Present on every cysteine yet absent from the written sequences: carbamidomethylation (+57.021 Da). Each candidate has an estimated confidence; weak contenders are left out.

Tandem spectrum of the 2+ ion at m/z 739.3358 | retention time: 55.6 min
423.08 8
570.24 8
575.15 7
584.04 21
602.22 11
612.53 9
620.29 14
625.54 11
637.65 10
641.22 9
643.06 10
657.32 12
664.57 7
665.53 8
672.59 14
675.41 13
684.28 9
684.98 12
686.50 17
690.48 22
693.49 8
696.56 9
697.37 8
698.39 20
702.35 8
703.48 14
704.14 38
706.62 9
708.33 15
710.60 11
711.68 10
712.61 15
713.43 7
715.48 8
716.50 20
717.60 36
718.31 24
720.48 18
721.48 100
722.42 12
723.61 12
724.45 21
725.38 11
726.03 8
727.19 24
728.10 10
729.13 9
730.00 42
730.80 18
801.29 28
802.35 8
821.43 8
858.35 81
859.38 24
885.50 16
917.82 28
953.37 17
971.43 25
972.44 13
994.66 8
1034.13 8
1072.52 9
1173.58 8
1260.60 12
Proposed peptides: {"GCSTTLGGSSFFEK": "99%"}
PTMs: only the fixed ones
Molecular formula: C63H96N16O23S
Monoisotopic mass: 1476.6555 Da
Matched intensity: 29%
Bond coverage: 9 of 13
From protein: Transforming growth factor beta-1-induced transcript 1 protein (Tgfb1i1, Q99PD6)
Location: 256-269
Protein's organism: Rattus norvegicus
Observed mass: 1476.657 Da
Fragment matches: [(423.08, "y3"), (570.24, "y4"), (602.22, "b6-H2O"), (620.29, "b6"), (657.32, "y5"), (730.00, "precursor-H2O^2"), (801.29, "y7"), (802.35, "y7 13C"), (821.43, "b9"), (858.35, "y8"), (859.38, "y8 13C"), (971.43, "y9"), (972.44, "y9 13C"), (1072.52, "y10"), (1173.58, "y11"), (1260.60, "y12")]

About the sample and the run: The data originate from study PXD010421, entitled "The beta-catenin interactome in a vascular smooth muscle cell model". The sample under study is from Rattus norvegicus. The sample: strain: A10 (ATCC CRL-1476); material: aortic vascular smooth muscle cells; medium: high glucose DMEM with 10% fetal bovine serum; treatment: rabbit serum control pull-down; extract: immunoprecipitate eluate. The enzyme used for digestion was trypsin. Instrument: LTQ Orbitrap Elite; fragmentation: CID. Expect fragment mass errors of up to 0.5 m/z.